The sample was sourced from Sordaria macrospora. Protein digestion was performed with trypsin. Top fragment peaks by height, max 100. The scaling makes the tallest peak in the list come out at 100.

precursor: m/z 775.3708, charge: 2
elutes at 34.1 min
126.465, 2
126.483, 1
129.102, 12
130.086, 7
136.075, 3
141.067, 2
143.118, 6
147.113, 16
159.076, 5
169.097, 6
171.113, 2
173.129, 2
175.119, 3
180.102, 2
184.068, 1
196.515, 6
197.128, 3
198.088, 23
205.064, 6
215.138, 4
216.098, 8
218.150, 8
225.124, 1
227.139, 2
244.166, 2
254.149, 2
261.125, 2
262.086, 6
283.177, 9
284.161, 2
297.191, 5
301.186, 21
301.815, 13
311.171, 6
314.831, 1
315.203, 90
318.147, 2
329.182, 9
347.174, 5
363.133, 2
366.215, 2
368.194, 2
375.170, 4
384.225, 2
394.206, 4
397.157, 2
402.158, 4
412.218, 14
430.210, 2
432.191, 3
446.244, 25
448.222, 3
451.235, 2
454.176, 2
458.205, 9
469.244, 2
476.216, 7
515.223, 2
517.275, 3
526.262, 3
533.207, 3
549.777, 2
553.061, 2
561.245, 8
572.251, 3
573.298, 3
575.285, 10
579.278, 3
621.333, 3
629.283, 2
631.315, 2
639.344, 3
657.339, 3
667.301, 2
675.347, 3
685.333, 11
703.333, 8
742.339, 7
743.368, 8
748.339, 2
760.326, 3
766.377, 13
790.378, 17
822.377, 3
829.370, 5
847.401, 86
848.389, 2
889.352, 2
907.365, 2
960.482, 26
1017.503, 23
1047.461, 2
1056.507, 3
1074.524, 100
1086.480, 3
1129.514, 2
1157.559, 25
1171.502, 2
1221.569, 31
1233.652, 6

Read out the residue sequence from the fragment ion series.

With a charge of 2+, the precursor at m/z 775.3708 amounts to 1548.727 Da as a neutral molecule.

Here is the y series, read from the C-terminus and starting from water plus a proton (19.018):
y1 147.113: +128.095 = K
y2 218.150: +71.037 = A
y3 315.203: +97.053 = P
y4 446.244: +131.041 = M
y5 575.285: +129.041 = E
y7 790.378: +215.093 = a gap that may be N + T, or Q + S (this step gives no order)
y9 960.482: +170.104 = a gap that may be A + V, or G + L/I (this step gives no order)
y10 1017.503: +57.021 = G
y11 1074.524: +57.021 = G
y12 1221.569: +147.045 = M(+15.99)
From the last y ion to the intact peptide (MH+): 328.17 = a gap of unknown composition

b series, N-terminal residue first, counted from a proton (1.007):
b2 159.076: +158.069 = a gap that may be A + S, or G + T (this step gives no order)
b3 216.098: +57.022 = G
b4 329.182: +113.084 = L/I
b5 476.216: +147.034 = M(+15.99)
b ion 847.401: +371.185 = a gap of unknown composition

The complement of y 790.378 lies 87.04 from b 847.401: S
The complement of y 575.285 lies 128.06 from b 847.401: Q

Partial sequence: (158.069 Da)GLM[+15.9949]GG(170.104 Da)SQEMPAK. L = Leu or Ile.

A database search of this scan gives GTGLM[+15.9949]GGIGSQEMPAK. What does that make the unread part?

Gap 158.069 -> GT (158.069)
Gap 170.104 -> IG (170.106)
Calculated mass 1548.728 Da; observed 1548.727 Da.

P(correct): 0.99
Labelled peaks:
1074.52	y11
315.20	y3
847.40	b10
1221.57	y12
960.48	y9
446.24	y4
1157.56	y12-CH4SO
1017.50	y10
198.09	b3-H2O
301.19	a4
790.38	y7
147.11	y1
412.22	b5-CH4SO
129.10	y1-H2O
685.33	b8-H2O
575.29	y5
458.21	b5-H2O
329.18	b4
216.10	b3
218.15	y2
743.37	prec-CH4SO++
130.09	y1-NH3
476.22	b5
262.09	int(M[+15.9949]GG)
311.17	b4-H2O
143.12	int(GL-CO)
205.06	int(M[+15.9949]G)
169.10	int(PA)
297.19	y3-H2O
159.08	b2
375.17	int(GLM[+15.9949]G)
1056.51	y11-H2O
448.22	a5
526.26	b7-CH4SO
639.34	b8-CH4SO
1086.48	b12-H2O
572.25	b7-H2O
141.07	b2-H2O
515.22	b6-H2O
171.11	int(GL)
469.24	b6-CH4SO
261.13	int(LM[+15.9949])
318.15	int(GLM[+15.9949])